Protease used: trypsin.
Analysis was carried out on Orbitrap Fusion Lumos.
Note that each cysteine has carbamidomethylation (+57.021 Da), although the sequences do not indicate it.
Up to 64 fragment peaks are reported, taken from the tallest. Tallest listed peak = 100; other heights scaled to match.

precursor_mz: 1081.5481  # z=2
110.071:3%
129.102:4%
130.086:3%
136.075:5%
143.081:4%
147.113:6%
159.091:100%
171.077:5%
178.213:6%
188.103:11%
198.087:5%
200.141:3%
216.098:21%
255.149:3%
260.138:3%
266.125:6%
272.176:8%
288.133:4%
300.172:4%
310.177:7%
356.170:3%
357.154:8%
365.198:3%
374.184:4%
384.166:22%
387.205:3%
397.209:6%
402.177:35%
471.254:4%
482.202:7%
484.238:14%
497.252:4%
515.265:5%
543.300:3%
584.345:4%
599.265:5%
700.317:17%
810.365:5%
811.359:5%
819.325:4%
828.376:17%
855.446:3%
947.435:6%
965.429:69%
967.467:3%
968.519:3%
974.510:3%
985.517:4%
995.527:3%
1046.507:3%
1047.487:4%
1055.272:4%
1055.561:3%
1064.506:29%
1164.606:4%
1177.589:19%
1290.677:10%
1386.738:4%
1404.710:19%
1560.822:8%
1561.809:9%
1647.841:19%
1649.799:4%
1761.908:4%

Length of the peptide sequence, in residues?
Its length is 19 residues.

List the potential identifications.
  NTWLSGVNLLVHQTDSSYK (0.99)

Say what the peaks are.
110.071,imm. H
129.102,y1-H2O
130.086,y1-NH3
136.075,imm. Y
147.113,y1
159.091,imm. W
188.103,a2
198.087,b2-H2O
216.098,b2
260.138,internal TW-CO
266.125,internal HQ
272.176,internal WL-CO
288.133,internal TW
300.172,internal WL
310.177,y2
374.184,a3
384.166,b3-H2O
387.205,internal WLS
397.209,y3
402.177,b3
482.202,internal HQTD
484.238,y4
497.252,b4-H2O
515.265,b4
599.265,y5
700.317,y6
810.365,y7-H2O
811.359,y7-NH3
828.376,y7
947.435,y8-H2O
965.429,y8
985.517,b9
1046.507,y9-H2O
1047.487,y9-NH3
1064.506,y9
1177.589,y10
1290.677,y11
1404.710,y12
1560.822,y14
1647.841,y15

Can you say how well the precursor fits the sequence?
The error is +0.6 ppm, given a calculated m/z of 1081.5475.

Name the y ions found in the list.
y1, y2, y3, y4, y5, y6, y7, y8, y9, y10, y11, y12, y14 and y15.

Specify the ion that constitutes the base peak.
m/z 159.091 is imm. W: the immonium ion of tryptophan.

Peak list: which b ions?
b2, b3, b4 and b9.